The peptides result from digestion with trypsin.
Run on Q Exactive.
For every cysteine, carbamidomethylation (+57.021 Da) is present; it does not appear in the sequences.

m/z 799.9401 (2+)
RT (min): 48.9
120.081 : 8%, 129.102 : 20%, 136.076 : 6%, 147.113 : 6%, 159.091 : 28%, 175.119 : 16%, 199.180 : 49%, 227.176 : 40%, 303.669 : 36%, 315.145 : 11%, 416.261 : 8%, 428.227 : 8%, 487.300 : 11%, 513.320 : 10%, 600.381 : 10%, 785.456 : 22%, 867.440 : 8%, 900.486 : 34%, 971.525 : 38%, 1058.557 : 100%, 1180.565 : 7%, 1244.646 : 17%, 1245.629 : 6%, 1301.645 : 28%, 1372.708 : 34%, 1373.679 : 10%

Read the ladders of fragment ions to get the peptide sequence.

Precursor record: m/z 799.9401 | charge 2+ | neutral mass 1597.866 Da.

y ladder, read from the C-terminal end, beginning with water plus a proton (19.018):
y1 175.119: +156.101 = R
y3 416.261: +241.142 = maybe L/I + Q; order not shown
y4 487.300: +71.039 = A
y5 600.381: +113.081 = L/I
y7 785.456: +185.075 = maybe A + N, or G + Q; order not shown
y8 900.486: +115.030 = D
y9 971.525: +71.039 = A
y10 1058.557: +87.032 = S
y11 1244.646: +186.089 = W
y(n) 1372.708: +128.062 = maybe Q, or A + G; order not shown
Difference between MH+ and the last y ion: 226.16 = maybe L/I + L/I

From these steps alone: <gap 226.16><gap 128.062>WSAD<gap 185.075>LA<gap 241.142>R. Any L could be I.

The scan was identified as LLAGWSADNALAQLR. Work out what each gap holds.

226.16: LL, 226.168 by calculation
128.062: AG, 128.059 by calculation
185.075: NA, 185.080 by calculation
241.142: QL, 241.143 by calculation
The peptide's calculated mass is 1597.858 Da.

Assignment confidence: near certain, 99%
Fragment annotation: y10 at 1058.557 | a2 at 199.180 | b2 at 227.176 | y9 at 971.525 | y13 at 1372.708 | y8 at 900.486 | y12 at 1301.645 | Imm-W at 159.091 | y7 at 785.456 | y11 at 1244.646 | y1 at 175.119 | y4 at 487.300 | int AGW at 315.145 | y5 at 600.381 | y3 at 416.261 | int LAGW at 428.227